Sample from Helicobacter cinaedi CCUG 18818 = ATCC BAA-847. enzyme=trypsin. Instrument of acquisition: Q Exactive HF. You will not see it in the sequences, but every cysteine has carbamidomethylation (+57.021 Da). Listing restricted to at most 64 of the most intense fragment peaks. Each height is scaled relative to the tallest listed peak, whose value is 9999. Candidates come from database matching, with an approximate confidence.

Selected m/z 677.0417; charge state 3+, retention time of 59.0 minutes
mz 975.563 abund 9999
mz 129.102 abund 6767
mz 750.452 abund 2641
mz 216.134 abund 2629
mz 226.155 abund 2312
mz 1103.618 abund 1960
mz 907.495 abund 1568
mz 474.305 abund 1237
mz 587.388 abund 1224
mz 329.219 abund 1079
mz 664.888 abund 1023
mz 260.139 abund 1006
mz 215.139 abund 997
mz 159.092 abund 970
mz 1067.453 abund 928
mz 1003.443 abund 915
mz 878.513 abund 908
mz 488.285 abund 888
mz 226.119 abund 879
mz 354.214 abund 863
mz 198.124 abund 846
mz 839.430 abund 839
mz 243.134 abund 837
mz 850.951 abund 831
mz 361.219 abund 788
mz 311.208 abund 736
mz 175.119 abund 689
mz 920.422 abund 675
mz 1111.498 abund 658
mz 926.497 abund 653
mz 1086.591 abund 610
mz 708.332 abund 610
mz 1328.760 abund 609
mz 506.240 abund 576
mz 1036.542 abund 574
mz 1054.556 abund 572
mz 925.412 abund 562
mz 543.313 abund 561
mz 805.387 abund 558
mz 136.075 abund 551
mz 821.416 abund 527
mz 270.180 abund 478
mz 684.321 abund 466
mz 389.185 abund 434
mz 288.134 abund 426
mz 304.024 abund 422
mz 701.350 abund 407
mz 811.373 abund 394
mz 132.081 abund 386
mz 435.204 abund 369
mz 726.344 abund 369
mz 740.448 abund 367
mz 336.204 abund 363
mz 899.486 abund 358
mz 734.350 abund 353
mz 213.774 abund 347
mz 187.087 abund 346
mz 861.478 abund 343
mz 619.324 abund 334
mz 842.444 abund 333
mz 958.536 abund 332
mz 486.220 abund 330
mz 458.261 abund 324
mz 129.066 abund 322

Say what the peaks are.
175.119 = y1, 361.219 = y3, 474.305 = y4, 587.388 = y5, 750.452 = y6, 878.513 = y7, 975.563 = y8, 488.285 = y8++, 1103.618 = y9, 1328.760 = y11, 664.888 = y11++, 850.951 = y14++, 907.495 = y15++, 216.134 = b2, 329.219 = b3, 458.261 = b4, 701.350 = b6, 926.497 = b8, 1054.556 = b9, 861.478 = y7-NH3, 958.536 = y8-NH3, 1086.591 = y9-NH3, 543.313 = y9-H2O++, 842.444 = y14-NH3++, 198.124 = b2-H2O, 311.208 = b3-H2O, 684.321 = b6-NH3, 1036.542 = b9-H2O, 215.139 = IE-CO internal, 226.119 = QP internal, 226.155 = PK internal, 243.134 = IE internal, 354.214 = PKQ internal, 389.185 = PQY internal, 486.220 = IEEN internal, 136.075 = imm(Y)

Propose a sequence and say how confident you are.
#1 SKIEENPKQPQYIISVR, high, 99%

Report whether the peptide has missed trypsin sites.
Count: 2. Location: after K2 and K8.